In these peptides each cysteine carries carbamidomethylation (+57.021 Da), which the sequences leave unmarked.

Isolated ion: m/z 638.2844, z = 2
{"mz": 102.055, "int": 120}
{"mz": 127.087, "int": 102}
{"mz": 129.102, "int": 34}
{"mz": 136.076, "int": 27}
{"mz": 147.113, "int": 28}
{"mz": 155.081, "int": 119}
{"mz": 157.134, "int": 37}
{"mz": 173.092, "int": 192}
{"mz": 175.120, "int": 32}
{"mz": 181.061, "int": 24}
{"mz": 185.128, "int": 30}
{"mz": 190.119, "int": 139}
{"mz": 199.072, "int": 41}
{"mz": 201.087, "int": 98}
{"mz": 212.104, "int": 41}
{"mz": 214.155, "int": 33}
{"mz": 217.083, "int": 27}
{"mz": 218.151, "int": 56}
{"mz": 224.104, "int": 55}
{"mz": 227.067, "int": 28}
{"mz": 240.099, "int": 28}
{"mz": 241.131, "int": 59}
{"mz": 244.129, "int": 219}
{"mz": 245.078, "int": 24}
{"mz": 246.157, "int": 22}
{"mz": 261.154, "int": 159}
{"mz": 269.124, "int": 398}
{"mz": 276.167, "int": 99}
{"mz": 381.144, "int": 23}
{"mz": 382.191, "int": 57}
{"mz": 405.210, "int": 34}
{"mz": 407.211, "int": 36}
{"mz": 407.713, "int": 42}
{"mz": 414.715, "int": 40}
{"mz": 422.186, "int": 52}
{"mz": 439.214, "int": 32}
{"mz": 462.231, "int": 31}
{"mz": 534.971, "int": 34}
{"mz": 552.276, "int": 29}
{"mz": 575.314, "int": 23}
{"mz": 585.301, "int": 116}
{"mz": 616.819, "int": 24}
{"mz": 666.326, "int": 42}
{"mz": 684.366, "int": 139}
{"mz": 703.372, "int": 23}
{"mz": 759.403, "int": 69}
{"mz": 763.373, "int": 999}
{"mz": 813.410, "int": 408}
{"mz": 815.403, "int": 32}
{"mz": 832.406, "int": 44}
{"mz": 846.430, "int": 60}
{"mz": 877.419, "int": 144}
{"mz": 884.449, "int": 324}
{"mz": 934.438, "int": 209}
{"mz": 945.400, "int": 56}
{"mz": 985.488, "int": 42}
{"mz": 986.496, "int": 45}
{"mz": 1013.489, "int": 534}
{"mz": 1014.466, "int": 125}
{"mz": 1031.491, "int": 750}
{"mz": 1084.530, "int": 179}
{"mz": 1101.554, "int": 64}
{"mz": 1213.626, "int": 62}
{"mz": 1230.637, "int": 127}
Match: EDPGNPNFETR [confident, 99%]
Elemental formula: C53H78N16O21; Calculated monoisotopic mass: 1274.5527 Da; Mass error: +1.2 ppm; Backbone bonds with an ion: 9 of 10; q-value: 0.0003; Protein: UDP-N-acetyl-D-glucosamine 6-dehydrogenase (wbpA, G3XD94); Protein's organism: Pseudomonas aeruginosa; Order not shown by the fragments: E1-D2
Fragment ions: {"175.120": "y1", "276.167": "y2", "405.210": "y3", "552.276": "y4", "666.326": "y5", "763.373": "y6", "382.191": "y6++", "877.419": "y7", "439.214": "y7++", "934.438": "y8", "1031.491": "y9", "245.078": "b2", "1013.489": "y9-H2O", "1014.466": "y9-NH3", "227.067": "b2-H2O", "381.144": "b4-H2O", "102.055": "a1", "217.083": "a2", "127.087": "int(PG-CO)", "155.081": "int(PG)", "212.104": "int(NP)", "269.124": "int(PGN)"}

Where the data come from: Sample: Pseudomonas aeruginosa BWHPSA046. Cleavage enzyme: trypsin. What were the spectra measured on? Q Exactive Plus. Processing: isotope clusters collapsed and converted to charge 1; other peaks left as measured.